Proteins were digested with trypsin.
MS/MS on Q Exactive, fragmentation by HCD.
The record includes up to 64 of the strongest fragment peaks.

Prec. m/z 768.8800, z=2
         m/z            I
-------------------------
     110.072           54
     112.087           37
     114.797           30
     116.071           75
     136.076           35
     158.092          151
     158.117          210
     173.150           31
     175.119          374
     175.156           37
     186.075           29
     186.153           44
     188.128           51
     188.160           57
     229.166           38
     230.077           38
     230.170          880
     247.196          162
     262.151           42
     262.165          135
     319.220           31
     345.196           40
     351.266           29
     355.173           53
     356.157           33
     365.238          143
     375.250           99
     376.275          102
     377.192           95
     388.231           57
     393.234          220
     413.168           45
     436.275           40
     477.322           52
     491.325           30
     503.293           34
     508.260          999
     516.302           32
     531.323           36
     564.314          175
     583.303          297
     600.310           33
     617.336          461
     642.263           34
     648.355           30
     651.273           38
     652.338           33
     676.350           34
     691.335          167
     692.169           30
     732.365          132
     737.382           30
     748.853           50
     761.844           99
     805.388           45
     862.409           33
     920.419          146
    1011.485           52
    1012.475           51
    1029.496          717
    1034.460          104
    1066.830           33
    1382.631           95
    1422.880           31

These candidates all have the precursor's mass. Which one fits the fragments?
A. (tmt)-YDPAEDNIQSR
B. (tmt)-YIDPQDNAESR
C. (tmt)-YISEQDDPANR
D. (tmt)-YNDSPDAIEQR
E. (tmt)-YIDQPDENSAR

Candidate A: (tmt)-YDPAEDNIQSR. b and y ions matched: 12 for A, 3 for B, 2 for C, 2 for D and 2 for E.

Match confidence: confident
Fragment ions: 175.119: y1; 262.151: y2; 503.293: y4; 617.336: y5; 732.365: y6; 1029.496: y9; 393.234: b1; 508.260: b2; 676.350: b4; 805.388: b5; 920.419: b6; 1034.460: b7; 158.092: y1-NH3; 600.310: y5-NH3; 1011.485: y9-H2O; 1012.475: y9-NH3; 365.238: a1; 648.355: a4; 230.077: int(DN); 413.168: int(DPAE); 112.087: imm(R-NH3); 136.076: imm(Y); 230.170: intact tag